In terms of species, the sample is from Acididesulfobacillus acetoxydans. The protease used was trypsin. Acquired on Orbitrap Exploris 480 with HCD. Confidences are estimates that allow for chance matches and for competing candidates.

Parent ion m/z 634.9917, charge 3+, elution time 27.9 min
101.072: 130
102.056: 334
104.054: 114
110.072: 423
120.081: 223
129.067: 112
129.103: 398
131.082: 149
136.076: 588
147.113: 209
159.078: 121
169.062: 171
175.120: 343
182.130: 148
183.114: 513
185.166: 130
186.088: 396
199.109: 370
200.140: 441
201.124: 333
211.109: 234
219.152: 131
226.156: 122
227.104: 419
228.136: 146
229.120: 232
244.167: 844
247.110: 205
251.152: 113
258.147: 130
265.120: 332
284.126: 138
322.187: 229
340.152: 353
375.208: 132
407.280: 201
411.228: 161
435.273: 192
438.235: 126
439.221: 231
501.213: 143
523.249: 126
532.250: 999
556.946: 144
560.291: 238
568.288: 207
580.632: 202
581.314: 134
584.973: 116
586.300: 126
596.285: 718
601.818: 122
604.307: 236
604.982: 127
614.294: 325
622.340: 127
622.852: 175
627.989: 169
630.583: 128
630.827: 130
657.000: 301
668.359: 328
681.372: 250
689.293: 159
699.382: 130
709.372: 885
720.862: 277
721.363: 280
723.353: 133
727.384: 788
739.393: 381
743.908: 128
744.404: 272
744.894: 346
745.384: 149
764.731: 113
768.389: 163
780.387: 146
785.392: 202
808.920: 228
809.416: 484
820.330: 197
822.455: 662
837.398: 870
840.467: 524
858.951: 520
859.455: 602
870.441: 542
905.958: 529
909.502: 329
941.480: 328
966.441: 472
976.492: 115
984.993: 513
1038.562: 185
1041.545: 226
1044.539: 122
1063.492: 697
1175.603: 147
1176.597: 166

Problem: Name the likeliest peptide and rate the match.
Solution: EYLAHLIPEGGYNAMPK
Match probability: 99%

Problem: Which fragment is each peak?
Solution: 102.056 a1 | 104.054 imm(M) | 110.072 imm(H) | 129.103 y1-H2O | 136.076 imm(Y) | 147.113 y1 | 226.156 y2-H2O | 244.167 y2 | 265.120 a2 | 284.126 int. PEG | 322.187 int. LAH | 375.208 y3 | 435.273 int. LAHL | 523.249 y10-H2O 2+ | 532.250 y10 2+ | 560.291 y5 | 586.300 a5 | 596.285 b5-H2O | 614.294 b5 | 699.382 a6 | 709.372 b6-H2O | 723.353 y6 | 727.384 b6 | 822.455 b7-H2O | 837.398 y8 | 840.467 b7 | 966.441 y9 | 1063.492 y10
Further peaks fit a co-eluting peptide: QVEVLSAAGLEHQHEGLASMFKR (4+), giving 175.120 y1 | 228.136 b2 | 668.359 y5 | 739.393 y6 | 909.502 y8 | 1175.603 y10